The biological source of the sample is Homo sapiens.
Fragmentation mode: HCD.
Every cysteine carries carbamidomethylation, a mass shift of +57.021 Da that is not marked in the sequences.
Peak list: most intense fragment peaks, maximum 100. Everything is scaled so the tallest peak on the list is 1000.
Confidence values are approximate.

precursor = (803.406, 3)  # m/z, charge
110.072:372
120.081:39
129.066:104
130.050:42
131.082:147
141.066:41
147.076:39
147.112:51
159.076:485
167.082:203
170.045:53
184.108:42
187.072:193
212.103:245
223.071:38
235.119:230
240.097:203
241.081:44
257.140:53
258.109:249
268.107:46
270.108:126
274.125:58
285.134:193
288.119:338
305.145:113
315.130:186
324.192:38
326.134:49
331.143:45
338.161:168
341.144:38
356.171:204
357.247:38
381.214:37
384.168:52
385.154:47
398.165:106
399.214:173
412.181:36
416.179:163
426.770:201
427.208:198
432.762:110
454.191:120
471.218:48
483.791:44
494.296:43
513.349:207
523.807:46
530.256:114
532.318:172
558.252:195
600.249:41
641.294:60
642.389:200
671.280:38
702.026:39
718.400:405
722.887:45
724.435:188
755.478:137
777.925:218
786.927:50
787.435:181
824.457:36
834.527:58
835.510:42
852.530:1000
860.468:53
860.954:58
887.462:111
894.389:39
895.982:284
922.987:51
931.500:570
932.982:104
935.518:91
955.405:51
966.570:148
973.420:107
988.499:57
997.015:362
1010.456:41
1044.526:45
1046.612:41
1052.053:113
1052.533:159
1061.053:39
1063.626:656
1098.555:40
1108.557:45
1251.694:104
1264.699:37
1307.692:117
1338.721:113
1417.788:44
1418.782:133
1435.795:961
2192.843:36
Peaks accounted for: 147.112 y1 +K; 357.247 y3 +PI; 513.349 y4 +R; 642.389 y5 +E; 755.478 y6 +L; 852.530 y7 +P; 426.770 y7 2+; 966.570 y8 +N; 483.791 y8 2+; 1063.626 y9 +P; 532.318 y9 2+; 1251.694 y11 +ST; 1338.721 y12 +S; 1435.795 y13 +P; 718.400 y13 2+; 786.927 y14 2+ +H; 860.468 y15 2+ +F; 895.982 y16 2+ +A; 931.500 y17 2+ +A; 997.015 y18 2+ +M; 1061.053 y19 2+ +Q; 159.076 b2 +TG; 288.119 b3 +E; 416.179 b4 +Q; 973.420 b9; 834.527 y7-H2O; 835.510 y7-NH3; 1046.612 y9-NH3; 523.807 y9-NH3 2+; 1417.788 y13-H2O; 1418.782 y13-NH3; 777.925 y14-H2O 2+; 887.462 y16-NH3 2+; 922.987 y17-NH3 2+; 988.499 y18-NH3 2+; 1052.053 y19-H2O 2+; 1052.533 y19-NH3 2+; 141.066 b2-H2O; 270.108 b3-H2O; 398.165 b4-H2O; 600.249 b6-H2O; 671.280 b7-H2O; 955.405 b9-H2O; 131.082 a2; 184.108 internal PN-CO; 187.072 internal GE; 212.103 internal PN; 235.119 internal HP; 240.097 internal EQ-H2O; 257.140 internal FH-CO; 258.109 internal EQ; 285.134 internal FH; 315.130 internal GEQ; 331.143 internal QMA; 356.171 internal AFH; 427.208 internal AAFH; 110.072 Imm-H; 120.081 Imm-F
Shortlist:
1. TGEQMAAFHPSSTPNPLERPIK, 99%
Formula: C105H166N30O33S
Share of listed intensity explained: 77%
Cleavages seen: 18 of 21
Protein: Rho GTPase-activating protein 25 (ARHGAP25, P42331)
Organism: Homo sapiens
Order not shown by the fragments: T1-G2, S12-T13, P20-I21